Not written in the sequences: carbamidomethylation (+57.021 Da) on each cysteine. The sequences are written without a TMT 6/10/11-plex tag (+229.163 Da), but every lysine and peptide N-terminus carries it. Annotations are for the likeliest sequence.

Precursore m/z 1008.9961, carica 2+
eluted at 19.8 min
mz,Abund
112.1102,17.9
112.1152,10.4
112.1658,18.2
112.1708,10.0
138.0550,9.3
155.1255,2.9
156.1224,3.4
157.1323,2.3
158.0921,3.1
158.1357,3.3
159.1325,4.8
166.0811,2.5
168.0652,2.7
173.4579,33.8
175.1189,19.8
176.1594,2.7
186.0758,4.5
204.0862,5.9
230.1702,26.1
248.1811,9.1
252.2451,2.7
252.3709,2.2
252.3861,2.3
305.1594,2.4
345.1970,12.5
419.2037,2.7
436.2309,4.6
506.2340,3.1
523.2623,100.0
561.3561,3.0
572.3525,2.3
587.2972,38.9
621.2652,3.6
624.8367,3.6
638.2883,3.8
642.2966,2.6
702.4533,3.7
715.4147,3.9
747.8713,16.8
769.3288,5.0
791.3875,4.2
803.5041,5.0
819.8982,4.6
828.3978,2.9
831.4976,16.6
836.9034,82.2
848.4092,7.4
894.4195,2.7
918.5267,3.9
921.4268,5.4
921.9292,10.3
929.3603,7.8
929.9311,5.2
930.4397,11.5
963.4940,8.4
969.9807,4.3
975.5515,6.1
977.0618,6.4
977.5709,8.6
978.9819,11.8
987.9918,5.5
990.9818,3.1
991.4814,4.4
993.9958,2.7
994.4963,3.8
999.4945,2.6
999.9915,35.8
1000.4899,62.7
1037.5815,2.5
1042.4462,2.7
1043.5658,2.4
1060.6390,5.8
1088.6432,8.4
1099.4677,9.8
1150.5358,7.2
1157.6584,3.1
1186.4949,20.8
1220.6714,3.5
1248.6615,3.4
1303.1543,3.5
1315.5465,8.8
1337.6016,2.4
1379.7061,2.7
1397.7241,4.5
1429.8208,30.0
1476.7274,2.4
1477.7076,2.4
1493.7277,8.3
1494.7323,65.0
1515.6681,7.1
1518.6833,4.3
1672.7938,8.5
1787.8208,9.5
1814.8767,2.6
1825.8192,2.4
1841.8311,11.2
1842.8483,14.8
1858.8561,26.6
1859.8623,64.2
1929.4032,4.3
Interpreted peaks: 158.09 [y1-NH3] | 175.12 [y1] | 230.17 [tag ion] | 305.16 [y2-NH3] | 345.20 [b1] | 419.20 [y4-NH3] | 436.23 [y4] | 506.23 [y5-NH3] | 523.26 [y5] | 621.27 [y6-NH3] | 624.84 [b7++] | 638.29 [y6] | 702.45 [b2] | 747.87 [b9++] | 769.33 [y7] | 791.39 [b10++] | 803.50 [a3] | 819.90 [b11++] | 828.40 [y13-NH3++] | 831.50 [b3] | 836.90 [y13++] | 848.41 [b12++] | 918.53 [b4] | 929.36 [y8] | 975.55 [b5] | 999.99 [precursor-H2O++] | 1000.49 [precursor-NH3++] | 1042.45 [y9] | 1060.64 [a6] | 1088.64 [b6] | 1099.47 [y10] | 1186.49 [y11] | 1220.67 [a7] | 1248.66 [b7] | 1315.55 [y12] | 1379.71 [b8] | 1476.73 [b9-H2O] | 1477.71 [b9-NH3] | 1494.73 [b9] | 1672.79 [y13]
Peptide candidates:
#1 DKESGICMDSGGFR | 0.99
Mods: only the fixed ones; Chemical formula: C78[13C]8H139N21[15N]2O28S2; Cleavages seen: 13 of 13; Protein's organism: Homo sapiens; Observed mass: 2015.978 Da

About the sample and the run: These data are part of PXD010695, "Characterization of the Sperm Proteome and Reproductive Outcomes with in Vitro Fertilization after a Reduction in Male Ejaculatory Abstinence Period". Species sampled: Homo sapiens. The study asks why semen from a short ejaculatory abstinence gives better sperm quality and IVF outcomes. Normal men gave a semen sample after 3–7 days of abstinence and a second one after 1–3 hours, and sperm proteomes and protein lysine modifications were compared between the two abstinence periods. Sample conditions: material: sperm from semen; clinical group: normal. Enzymatic digestion was performed using trypsin. Mass spectrometer Orbitrap Fusion, fragmentation HCD.